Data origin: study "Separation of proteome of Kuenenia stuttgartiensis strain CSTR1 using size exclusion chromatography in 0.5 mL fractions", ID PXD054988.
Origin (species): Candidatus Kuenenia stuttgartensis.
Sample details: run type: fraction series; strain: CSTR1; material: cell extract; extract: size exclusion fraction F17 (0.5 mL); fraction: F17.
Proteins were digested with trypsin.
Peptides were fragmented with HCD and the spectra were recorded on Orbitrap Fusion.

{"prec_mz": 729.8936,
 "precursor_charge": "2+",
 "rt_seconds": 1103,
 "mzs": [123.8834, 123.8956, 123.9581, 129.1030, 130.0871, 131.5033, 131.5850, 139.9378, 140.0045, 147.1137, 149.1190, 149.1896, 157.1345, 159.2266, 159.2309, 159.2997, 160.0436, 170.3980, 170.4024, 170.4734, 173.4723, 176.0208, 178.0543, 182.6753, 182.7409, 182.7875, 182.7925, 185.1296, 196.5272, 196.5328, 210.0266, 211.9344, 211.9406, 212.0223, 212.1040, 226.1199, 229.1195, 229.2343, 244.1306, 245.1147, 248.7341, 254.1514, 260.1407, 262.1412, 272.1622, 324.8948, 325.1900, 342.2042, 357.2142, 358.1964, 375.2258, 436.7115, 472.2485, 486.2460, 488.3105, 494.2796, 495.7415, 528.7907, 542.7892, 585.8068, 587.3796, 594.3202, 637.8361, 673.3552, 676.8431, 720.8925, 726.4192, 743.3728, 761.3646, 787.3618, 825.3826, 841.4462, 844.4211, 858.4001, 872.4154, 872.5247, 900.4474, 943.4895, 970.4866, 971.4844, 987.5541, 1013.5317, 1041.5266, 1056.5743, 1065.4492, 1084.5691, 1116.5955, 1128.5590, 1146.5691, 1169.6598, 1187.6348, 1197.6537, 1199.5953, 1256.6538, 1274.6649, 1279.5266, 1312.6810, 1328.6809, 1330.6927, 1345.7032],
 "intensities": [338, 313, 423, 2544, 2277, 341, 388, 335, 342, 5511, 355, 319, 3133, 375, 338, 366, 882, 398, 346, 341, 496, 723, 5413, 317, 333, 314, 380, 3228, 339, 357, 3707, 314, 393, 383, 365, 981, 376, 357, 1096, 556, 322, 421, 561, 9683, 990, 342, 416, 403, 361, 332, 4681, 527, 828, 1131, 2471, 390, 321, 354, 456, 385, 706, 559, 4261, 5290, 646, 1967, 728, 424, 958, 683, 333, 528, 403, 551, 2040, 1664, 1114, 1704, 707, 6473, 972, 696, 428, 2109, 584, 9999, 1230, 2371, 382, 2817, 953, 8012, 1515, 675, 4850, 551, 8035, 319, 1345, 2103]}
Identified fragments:
147.11: y1+
262.14: y2+
375.23: y3+
488.31: y4+
587.38: y5+
872.52: y7+
987.55: y8+
494.28: y8++
1116.60: y9+
1187.63: y10+
594.32: y10++
1274.66: y11+
637.84: y11++
1345.70: y12+
673.36: y12++
185.13: b2+
272.16: b3+
743.37: b7+
872.42: b8+
436.71: b8++
971.48: b9+
486.25: b9++
1084.57: b10+
542.79: b10++
1197.65: b11+
1312.68: b12+
129.10: y1-H2O+
130.09: y1-NH3+
244.13: y2-H2O+
245.11: y2-NH3+
357.21: y3-H2O+
358.20: y3-NH3+
585.81: y10-NH3++
1256.65: y11-H2O+
1328.68: y12-NH3+
254.15: b3-H2O+
325.19: b4-H2O+
157.13: a2+
844.42: a8+
943.49: a9+
1056.57: a10+
1169.66: a11+
720.89: p-H2O++
229.12: EV internal
342.20: EVL internal
Rank 1: IASAEDREVLLDK 99%
Mods: none
Elemental formula: C62H107N17O23
Precursor error: +0.1 ppm
Source protein: Sulfate adenylyltransferase (sat, Q1Q354)
Protein positions: 16-28
Precursor neutral mass: 1457.773 Da